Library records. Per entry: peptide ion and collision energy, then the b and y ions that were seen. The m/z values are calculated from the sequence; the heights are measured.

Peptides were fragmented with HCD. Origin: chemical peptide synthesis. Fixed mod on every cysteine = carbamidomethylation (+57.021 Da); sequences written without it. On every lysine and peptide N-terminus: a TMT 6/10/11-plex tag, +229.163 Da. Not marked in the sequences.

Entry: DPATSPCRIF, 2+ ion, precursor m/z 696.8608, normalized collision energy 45
166.086:30 (y1);
279.170:20 (y2);
345.197:1000 (b1);
435.271:50 (y3);
442.250:90 (b2);
513.287:140 (b3);
557.779:50 (b8++);
595.302:10 (y4);
614.335:120 (b4);
692.355:70 (y5);
701.367:140 (b5);
779.387:40 (y6);
880.435:30 (y7);
951.472:20 (y8);
958.450:20 (b7);
1048.524:340 (y9)

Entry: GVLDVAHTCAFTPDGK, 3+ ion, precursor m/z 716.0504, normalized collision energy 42
287.192:70 (b1);
323.192:20 (y4++);
376.276:230 (y1);
386.260:160 (b2);
433.297:630 (y2);
461.271:150 (b7++);
499.344:90 (b3);
511.795:140 (b8++);
548.324:110 (y3);
591.811:70 (b9++);
614.371:1000 (b4);
627.329:50 (b10++);
645.377:420 (y4);
713.440:420 (b5);
746.425:90 (y5);
784.477:600 (b6);
893.493:50 (y6);
921.536:30 (b7);
964.530:30 (y7)

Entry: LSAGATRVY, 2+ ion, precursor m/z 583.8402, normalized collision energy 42
182.081:180 (y1);
281.150:90 (y2);
343.254:380 (b1);
430.286:330 (b2);
437.251:70 (y3);
443.769:450 (b7++);
493.303:60 (b8++);
501.323:330 (b3);
538.298:50 (y4);
558.345:1000 (b4);
609.336:80 (y5);
629.382:980 (b5);
666.357:170 (y6);
730.430:380 (b6);
737.394:170 (y7);
824.426:720 (y8)

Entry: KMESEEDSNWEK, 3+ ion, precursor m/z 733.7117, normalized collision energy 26
376.276:390 (y1);
424.259:240 (b3++);
467.775:120 (b4++);
505.318:360 (y2);
532.297:110 (b5++);
596.818:200 (b6++);
654.331:1000 (b7++);
691.398:240 (y3);
697.847:320 (b8++);
754.869:460 (b9++);
805.441:60 (y4);
847.908:240 (b10++);
892.473:370 (y5);
912.430:240 (b11++);
1007.500:70 (y6);
1136.542:90 (y7);
1352.617:90 (y9)

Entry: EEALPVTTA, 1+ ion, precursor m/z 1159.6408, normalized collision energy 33
292.150:20 (y3);
359.213:80 (b1);
488.255:290 (b2);
559.292:810 (b3);
601.356:20 (y6);
672.377:1000 (b4);
769.429:80 (b5);
868.498:130 (b6);
969.545:50 (b7);
1070.593:20 (b8)

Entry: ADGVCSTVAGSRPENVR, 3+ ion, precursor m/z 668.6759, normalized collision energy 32
175.119:667 (y1);
416.234:667 (b2);
572.324:333 (b4);
614.326:333 (y5);
695.851:333 (b12++);
794.897:1000 (y15++)

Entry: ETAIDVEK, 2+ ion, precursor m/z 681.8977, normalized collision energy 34
359.213:680 (b1);
360.210:70 (y4++);
376.276:660 (y1);
460.260:360 (b2);
505.318:370 (y2);
531.298:520 (b3);
604.387:980 (y3);
644.382:380 (b4);
719.414:490 (y4);
759.409:1000 (b5);
832.498:240 (y5);
858.477:190 (b6);
903.535:180 (y6);
987.520:210 (b7);
1004.583:300 (y7)